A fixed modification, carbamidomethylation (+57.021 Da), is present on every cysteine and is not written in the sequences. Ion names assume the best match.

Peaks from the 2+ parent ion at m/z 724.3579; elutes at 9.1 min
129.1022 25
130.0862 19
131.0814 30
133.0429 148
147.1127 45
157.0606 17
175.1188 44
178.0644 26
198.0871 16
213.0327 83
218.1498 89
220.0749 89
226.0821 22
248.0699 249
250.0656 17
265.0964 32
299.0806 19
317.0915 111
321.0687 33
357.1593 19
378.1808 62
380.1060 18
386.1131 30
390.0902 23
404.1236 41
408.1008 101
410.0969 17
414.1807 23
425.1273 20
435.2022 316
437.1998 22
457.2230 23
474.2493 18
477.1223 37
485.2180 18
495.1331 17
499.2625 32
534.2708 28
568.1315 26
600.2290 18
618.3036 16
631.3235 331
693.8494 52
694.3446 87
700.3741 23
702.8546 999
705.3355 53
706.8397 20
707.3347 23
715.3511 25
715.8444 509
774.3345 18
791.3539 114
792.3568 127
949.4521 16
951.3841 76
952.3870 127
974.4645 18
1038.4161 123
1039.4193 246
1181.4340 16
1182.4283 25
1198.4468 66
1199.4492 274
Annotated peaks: [(175.1188, "y1"), (457.2230, "y4-17"), (474.2493, "y4"), (499.2625, "b5"), (618.3036, "y6"), (705.3355, "y7"), (715.3511, "parent-18^2"), (715.8444, "parent-17^2"), (949.4521, "y9"), (974.4645, "b10")]
Match: LGGRDSR[Deamidated]SGSPMAR
Estimated confidence: very low

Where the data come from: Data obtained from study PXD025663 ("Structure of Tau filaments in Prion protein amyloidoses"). Biological source: Homo sapiens. The sample: material: frontal cortex; clinical group: Alzheimer disease; extract: sarkosyl-insoluble Tau fraction. The digesting enzyme was trypsin. Instrument used: Orbitrap Fusion Lumos. Fragmentation used: HCD.